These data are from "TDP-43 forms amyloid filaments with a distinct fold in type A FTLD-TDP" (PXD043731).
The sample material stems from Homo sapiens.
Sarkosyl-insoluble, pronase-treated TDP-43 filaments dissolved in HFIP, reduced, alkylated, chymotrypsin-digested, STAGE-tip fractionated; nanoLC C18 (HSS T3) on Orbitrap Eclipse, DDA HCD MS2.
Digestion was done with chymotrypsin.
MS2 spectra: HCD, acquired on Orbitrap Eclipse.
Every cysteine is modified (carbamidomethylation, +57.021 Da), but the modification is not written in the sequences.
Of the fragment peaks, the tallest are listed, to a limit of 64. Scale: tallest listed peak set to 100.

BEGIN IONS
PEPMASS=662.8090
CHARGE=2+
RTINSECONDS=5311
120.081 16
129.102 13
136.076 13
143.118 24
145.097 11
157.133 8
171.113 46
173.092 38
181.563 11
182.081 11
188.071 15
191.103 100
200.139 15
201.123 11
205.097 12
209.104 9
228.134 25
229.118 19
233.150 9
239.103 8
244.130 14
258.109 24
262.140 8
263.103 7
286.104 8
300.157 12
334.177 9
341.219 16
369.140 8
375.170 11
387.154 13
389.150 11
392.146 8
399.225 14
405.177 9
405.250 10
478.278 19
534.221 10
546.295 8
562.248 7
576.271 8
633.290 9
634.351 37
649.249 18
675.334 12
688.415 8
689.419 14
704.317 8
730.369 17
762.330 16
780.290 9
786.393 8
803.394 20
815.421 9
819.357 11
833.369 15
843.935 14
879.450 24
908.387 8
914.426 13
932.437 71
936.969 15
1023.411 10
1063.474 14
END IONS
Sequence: VALDFEQEMATA
Match confidence: 0.99
Alternative assignments: n/a
Modifications: none
Chemical formula: C57H89N13O21S
Calculated mass: 1323.6017 Da
Precursor error: +1.3 ppm
Cleavages seen: 8 of 11
Neutral mass: 1323.603 Da
Residues whose order the peaks leave open: V1-A2, L3-D4, T11-A12
Fragment annotation: 191.103 = y2, 262.140 = y3, 171.113 = b2, 399.225 = b4, 546.295 = b5, 675.334 = b6, 803.394 = b7, 932.437 = b8, 1063.474 = b9, 173.092 = y2-H2O, 244.130 = y3-H2O, 375.170 = y4-H2O, 908.387 = y8-H2O, 1023.411 = y9-H2O, 914.426 = b8-H2O, 143.118 = a2, 201.123 = LD-CO internal, 229.118 = LD internal, 258.109 = EQ internal, 263.103 = DF internal, 300.157 = ALD internal, 369.140 = EQE-H2O internal, 387.154 = EQE internal, 389.150 = QEM internal, 392.146 = DFE internal, 405.177 = FEQ internal, 534.221 = FEQE internal, 120.081 = immonium F